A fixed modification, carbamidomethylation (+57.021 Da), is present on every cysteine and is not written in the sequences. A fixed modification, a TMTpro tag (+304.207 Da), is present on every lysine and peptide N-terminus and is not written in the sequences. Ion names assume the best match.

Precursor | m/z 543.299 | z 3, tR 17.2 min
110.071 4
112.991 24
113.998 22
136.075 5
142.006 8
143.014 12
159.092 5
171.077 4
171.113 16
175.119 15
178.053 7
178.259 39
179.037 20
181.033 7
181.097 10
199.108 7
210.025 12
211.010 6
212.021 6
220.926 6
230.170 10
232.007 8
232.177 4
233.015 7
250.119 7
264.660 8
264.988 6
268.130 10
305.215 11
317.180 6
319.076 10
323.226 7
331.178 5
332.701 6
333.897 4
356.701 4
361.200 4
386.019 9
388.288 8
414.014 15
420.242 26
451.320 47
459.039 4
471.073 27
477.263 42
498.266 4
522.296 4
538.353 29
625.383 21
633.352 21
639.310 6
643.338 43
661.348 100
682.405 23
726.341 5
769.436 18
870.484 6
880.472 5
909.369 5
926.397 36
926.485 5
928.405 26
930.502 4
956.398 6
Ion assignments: y1 = 451.320 | y2 = 538.353 | y3 = 625.383 | y4 = 682.405 | y5 = 769.436 | y6 = 870.484 | b1 = 420.242 | b2 = 477.263 | b4 = 661.348 | y4-H2O++ = 332.701 | b4-H2O = 643.338 | a4 = 633.352 | internal-PT-CO = 171.113 | internal-PT-H2O = 181.097 | internal-PT = 199.108 | tag ion = 305.215
Best candidate: DGPSPTSGSSK
Estimated confidence: 0.99
Intensity explained: 47%
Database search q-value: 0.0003
Source protein: Ryanodine receptor 2 (Ryr2, E9Q401)
Measured neutral mass: 1626.875 Da
Residues whose order the peaks leave open: P3-S4

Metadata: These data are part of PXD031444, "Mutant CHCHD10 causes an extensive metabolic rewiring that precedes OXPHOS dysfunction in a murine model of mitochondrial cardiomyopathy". Material from Mus musculus was analysed. The sample: material: heart. For digestion, trypsin was used. These are HCD spectra acquired on Orbitrap Fusion Lumos.